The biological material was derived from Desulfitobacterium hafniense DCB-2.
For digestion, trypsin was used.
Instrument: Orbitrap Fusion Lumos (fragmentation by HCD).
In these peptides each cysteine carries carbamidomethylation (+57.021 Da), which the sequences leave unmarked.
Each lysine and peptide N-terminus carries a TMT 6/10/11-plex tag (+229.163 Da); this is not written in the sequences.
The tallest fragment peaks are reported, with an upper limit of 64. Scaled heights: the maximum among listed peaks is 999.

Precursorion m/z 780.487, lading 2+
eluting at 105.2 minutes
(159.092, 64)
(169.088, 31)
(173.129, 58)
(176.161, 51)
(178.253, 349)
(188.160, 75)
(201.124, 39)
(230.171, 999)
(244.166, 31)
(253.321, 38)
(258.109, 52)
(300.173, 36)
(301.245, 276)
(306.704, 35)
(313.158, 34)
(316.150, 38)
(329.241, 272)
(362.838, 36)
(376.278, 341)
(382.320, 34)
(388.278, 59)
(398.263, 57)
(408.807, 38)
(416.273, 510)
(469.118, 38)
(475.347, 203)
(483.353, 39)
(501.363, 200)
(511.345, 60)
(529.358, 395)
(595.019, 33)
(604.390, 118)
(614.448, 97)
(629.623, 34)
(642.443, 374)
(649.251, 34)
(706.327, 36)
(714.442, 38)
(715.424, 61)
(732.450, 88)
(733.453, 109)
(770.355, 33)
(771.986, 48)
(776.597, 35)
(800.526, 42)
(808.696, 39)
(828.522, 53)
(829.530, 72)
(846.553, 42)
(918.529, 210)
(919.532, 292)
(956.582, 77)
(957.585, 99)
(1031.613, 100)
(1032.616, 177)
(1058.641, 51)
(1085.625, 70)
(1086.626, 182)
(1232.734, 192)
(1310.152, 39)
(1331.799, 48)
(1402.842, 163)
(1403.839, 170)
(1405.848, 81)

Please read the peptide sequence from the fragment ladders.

A precursor at m/z 780.487 with charge 2+ means a neutral mass of 1558.959 Da.

y series, read from the C-terminus, starting from water plus a proton (19.018):
y1 376.278: +357.260 = K(+229.16)
y2 475.347: +99.069 = V
y3 604.390: +129.043 = E
y4 732.450: +128.060 = Q
y5 918.529: +186.079 = W
y6 1031.613: +113.084 = L/I
Last y ion to whole peptide (MH+): 528.35 = unidentified residues

The b series is read from the N-terminus and starts from a proton (1.007):
b1 329.241: +328.234 = V with the terminal +229.16
b2 416.273: +87.032 = S
b3 529.358: +113.085 = L/I
b4 642.443: +113.085 = L/I
b5 828.522: +186.079 = W
b6 956.582: +128.060 = Q
b7 1085.625: +129.043 = E
From the last b ion to the whole peptide (MH+ - H2O): 456.33 = perhaps K(+229.16) + V (order unknown)

Matched to VSIIWQEVK, 1558.949 Da calc. The masses do not tell L from I, so that choice is not read from the ladders.

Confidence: near certain, 99%
Fragment annotation: 159.092 immonium W | 173.129 int SI-CO | 201.124 int SI | 230.171 cleaved tag | 258.109 int QE | 300.173 int IW | 301.245 a1 | 329.241 b1 | 376.278 y1 | 388.278 a2 | 398.263 b2-H2O | 416.273 b2 | 475.347 y2 | 501.363 a3 | 511.345 b3-H2O | 529.358 b3 | 604.390 y3 | 614.448 a4 | 642.443 b4 | 714.442 y4-H2O | 715.424 y4-NH3 | 732.450 y4 | 800.526 a5 | 828.522 b5 | 918.529 y5 | 956.582 b6 | 1031.613 y6 | 1085.625 b7